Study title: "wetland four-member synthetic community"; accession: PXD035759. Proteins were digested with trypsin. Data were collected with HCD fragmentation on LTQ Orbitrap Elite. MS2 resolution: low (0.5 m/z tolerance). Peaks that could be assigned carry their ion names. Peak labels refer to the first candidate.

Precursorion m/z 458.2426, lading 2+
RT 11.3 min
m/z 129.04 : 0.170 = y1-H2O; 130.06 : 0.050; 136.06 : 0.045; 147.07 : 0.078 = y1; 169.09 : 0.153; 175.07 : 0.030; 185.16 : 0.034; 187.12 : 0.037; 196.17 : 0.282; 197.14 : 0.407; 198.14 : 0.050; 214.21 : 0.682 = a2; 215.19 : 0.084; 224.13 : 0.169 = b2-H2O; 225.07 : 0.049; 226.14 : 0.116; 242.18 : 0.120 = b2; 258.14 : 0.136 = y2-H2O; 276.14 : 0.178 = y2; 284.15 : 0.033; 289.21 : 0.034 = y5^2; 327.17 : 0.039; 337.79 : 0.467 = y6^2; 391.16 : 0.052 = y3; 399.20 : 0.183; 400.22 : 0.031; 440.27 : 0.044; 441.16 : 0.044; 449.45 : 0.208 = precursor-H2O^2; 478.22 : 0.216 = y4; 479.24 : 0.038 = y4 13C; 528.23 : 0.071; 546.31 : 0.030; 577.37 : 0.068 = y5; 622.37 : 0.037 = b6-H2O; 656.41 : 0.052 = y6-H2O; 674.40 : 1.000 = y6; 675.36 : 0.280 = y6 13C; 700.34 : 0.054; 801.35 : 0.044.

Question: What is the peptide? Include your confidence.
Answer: QIPVSDEK (confidence 0.99)

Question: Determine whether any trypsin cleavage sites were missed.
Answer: Zero missed sites.